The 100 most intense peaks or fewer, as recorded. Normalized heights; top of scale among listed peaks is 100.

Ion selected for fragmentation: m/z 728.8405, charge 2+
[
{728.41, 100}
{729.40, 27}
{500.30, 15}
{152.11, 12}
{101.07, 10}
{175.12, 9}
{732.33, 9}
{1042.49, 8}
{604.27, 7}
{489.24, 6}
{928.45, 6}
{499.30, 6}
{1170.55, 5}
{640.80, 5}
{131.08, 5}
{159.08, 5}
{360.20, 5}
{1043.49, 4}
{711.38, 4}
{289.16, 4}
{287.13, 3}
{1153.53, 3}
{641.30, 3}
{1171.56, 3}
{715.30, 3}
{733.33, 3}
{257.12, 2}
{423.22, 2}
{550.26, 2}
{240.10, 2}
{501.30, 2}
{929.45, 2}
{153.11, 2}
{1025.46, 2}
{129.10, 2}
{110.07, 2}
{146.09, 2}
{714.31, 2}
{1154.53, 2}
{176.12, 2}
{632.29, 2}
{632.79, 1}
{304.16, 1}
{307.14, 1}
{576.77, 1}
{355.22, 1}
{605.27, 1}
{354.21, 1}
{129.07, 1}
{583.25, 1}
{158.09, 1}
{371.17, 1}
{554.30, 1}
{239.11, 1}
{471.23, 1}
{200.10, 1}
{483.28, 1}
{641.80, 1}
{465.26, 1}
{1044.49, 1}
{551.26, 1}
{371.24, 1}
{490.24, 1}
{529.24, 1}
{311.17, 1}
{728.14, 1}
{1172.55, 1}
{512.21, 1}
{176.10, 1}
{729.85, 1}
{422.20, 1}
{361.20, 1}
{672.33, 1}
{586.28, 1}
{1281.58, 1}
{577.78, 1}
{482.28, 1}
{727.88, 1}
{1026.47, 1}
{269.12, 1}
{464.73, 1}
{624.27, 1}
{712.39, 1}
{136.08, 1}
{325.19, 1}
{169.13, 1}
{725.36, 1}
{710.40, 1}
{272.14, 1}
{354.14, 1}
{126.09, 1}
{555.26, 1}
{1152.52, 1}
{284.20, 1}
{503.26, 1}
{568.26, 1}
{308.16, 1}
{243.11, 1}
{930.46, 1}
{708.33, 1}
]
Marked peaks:
175.12 → y1 +R
289.16 → y2 +N
360.20 → y3 +A
489.24 → y4 +E
604.27 → y5 +D
732.33 → y6 +Q
928.45 → y7 +K[+68.0262]
464.73 → y7(2+)
1042.49 → y8 +N
1170.55 → y9 +Q
159.08 → b2 +SA
287.13 → b3 +Q
529.24 → b5 +QN
725.36 → b6 +K[+68.0262]
158.09 → y1-NH3
272.14 → y2-NH3
471.23 → y4-H2O
714.31 → y6-H2O
715.30 → y6-NH3
1025.46 → y8-NH3
1153.53 → y9-NH3
576.77 → y9-H2O(2+)
1281.58 → y10-NH3
640.80 → y10-H2O(2+)
269.12 → b3-H2O
512.21 → b5-NH3
708.33 → b6-NH3
131.08 → a2
200.10 → AQ internal
257.12 → QQ internal
311.17 → NK[+68.0262] internal
325.19 → K[+68.0262]Q internal
371.17 → QQN internal
101.07 → imm. Q
176.12 → y1 13C
361.20 → y3 13C
490.24 → y4 13C
605.27 → y5 13C
641.30 → y10-H2O(2+) 13C
641.80 → y10-H2O(2+) 13C2
733.33 → y6 13C
929.45 → y7 13C
930.46 → y7 13C2
1026.47 → y8-NH3 13C
1043.49 → y8 13C
1154.53 → y9-NH3 13C
1171.56 → y9 13C
1172.55 → y9 13C2
Candidate peptides:
- SAQQNK[+68.0262]QDEANR, probability 0.99
PTMs: crotonylation on K6
Calculated monoisotopic mass: 1455.6702 Da
Mass error: -2.6 ppm
Matched intensity: 39%
Backbone bonds with an ion: 10 of 11
Order not shown by the fragments: S1-A2

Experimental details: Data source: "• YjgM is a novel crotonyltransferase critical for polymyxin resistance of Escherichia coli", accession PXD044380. Source organism: Escherichia coli. Recorded for this sample: material: whole-cell protein; genotype: wild type; extract: crotonyl-lysine peptide enrichment. The sample was digested using trypsin. MS instrument: Q Exactive | fragmentation: HCD.